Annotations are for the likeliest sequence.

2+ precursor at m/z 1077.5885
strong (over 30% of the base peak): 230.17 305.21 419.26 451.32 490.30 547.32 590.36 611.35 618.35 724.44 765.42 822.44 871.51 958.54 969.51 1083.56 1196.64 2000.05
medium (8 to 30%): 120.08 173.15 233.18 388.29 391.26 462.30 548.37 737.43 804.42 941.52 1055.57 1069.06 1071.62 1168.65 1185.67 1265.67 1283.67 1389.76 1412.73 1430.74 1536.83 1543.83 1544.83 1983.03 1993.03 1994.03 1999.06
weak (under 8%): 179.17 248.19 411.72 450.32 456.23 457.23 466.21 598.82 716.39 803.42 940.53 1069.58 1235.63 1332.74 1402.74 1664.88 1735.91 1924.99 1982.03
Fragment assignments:
* 451.32 = y1
* 611.35 = y2
* 724.44 = y3
* 871.51 = y4
* 958.54 = y5
* 1071.62 = y6
* 1185.67 = y7
* 1332.74 = y8
* 1389.76 = y9
* 1536.83 = y10
* 1664.88 = y12
* 1735.91 = y13
* 419.26 = b1
* 490.30 = b2
* 547.32 = b3
* 618.35 = b4
* 765.42 = b5
* 822.44 = b6
* 969.51 = b7
* 1083.56 = b8
* 1196.64 = b9
* 1283.67 = b10
* 1430.74 = b11
* 1543.83 = b12
* 940.53 = y5-H2O
* 1168.65 = y7-NH3
* 1265.67 = b10-H2O
* 1412.73 = b11-H2O
* 391.26 = a1
* 462.30 = a2
* 590.36 = a4
* 737.43 = a5
* 941.52 = a7
* 1055.57 = a8
* 1402.74 = a11
* 466.21 = int FGFN
* 120.08 = F immonium
* 305.21 = whole tag
* 1544.83 = b12 isotope
Peptide call: (+304.21)-NAGAFGFNISFLC(+57.02)K(+304.21) [99%]
Modifications: a TMTpro tag on the N-terminus, carbamidomethylation on C13 and a TMTpro tag on K14 | Monoisotopic mass: 2153.1589 Da | Mass error: +1.7 ppm | Intensity explained: 79% | Bond coverage: 13 of 13 | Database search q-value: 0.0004 | Species: Homo sapiens | Measured neutral mass: 2153.162 Da | Order not shown by the fragments: none

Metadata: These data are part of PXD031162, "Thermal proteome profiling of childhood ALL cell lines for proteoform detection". Material from Homo sapiens was analysed. Thermal proteome profiling of 20 childhood B cell precursor acute lymphoblastic leukemia cell lines was used to detect functional proteoform groups from peptide melting curves and to link proteoform thermal stability to drug sensitivity. Each TMTpro 16-plex set combines eight heating temperatures (41–63 °C) of two cell lines and was deeply fractionated by HiRIEF before LC-MS/MS. Conditions of this sample: material: cells; health: childhood B cell precursor acute lymphoblastic leukemia; extract: soluble protein after heat treatment; fraction: 56. Proteolysis: trypsin. Fragment spectra were generated by HCD and measured on Q Exactive HF.